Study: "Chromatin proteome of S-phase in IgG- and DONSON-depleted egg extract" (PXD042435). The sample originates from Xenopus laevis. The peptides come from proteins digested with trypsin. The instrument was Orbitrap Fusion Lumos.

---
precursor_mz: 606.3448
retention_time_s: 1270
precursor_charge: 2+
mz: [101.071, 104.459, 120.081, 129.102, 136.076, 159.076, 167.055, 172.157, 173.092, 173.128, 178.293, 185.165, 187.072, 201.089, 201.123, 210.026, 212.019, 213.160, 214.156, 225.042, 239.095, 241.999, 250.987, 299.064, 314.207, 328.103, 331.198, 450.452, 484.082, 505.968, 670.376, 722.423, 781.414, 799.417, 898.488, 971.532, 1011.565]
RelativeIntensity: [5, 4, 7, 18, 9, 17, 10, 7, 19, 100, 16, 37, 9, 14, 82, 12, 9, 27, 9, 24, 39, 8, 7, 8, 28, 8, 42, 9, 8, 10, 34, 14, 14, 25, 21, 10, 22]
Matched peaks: y1-H2O (129.10), a2 (173.13), internal-VL-CO (185.17), b2 (201.12), internal-VL (213.16), b3 (314.21), y3 (331.20), y6 (670.38), y7-H2O (781.41), y7 (799.42), y8 (898.49), y9 (1011.57)
Best match: TVLVEPELPSK, 99%
Error: -4.8 ppm
Explained intensity: 61%
Precursor neutral mass: 1210.675 Da
Residues the ladder does not order: T1-V2, P6-L8, P9-K11